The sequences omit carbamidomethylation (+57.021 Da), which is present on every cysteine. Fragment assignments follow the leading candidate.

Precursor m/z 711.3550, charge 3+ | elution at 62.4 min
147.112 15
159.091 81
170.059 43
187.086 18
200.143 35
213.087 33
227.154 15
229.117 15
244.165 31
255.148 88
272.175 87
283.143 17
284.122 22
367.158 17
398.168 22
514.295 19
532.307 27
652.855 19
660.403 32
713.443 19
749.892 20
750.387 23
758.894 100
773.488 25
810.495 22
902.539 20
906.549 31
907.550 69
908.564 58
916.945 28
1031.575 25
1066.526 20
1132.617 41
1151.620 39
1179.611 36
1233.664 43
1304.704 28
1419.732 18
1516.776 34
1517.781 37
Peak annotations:
ion	m/z
y1 +K	147.112
y4 +EQK	532.307
y5 +K	660.403
y6 +L	773.488
y8 +EE	1031.575
y9 +T	1132.617
y10 +T	1233.664
y11 +A	1304.704
y11 2+	652.855
y12 +D	1419.732
y13 +P	1516.776
y13 2+	758.894
y16 2+ +DSN	916.945
y4-H2O	514.295
y13-H2O 2+	749.892
y13-NH3 2+	750.387
a2	272.175
parent 2+	1066.526
internal PD	213.087
internal LD	229.117
internal PDA	284.122
internal NPDA	398.168
immonium W	159.091
y13 13C	1517.781
Top hit: WLDSNPDATTEELKEQKK
Reliability: very high, 99%
Modified residues: none
Formula: C92H146N24O34
Bonds covered: 11 of 17
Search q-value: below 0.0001
Source protein: HSPA5 (MEDL_40066, A0A8S3T5E1)
Residues: 621-638
Taxon: Mytilus edulis
Observed mass: 2131.043 Da

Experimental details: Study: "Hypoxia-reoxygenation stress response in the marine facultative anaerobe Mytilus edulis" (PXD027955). Source organism: Mytilus edulis. Sample conditions: material: digestive gland mitochondria; extract: phosphoprotein enrichment; treatment: hypoxia-reoxygenation (10 min anoxia, 15 min reoxygenation). The enzyme used for digestion was trypsin. Run on Q Exactive.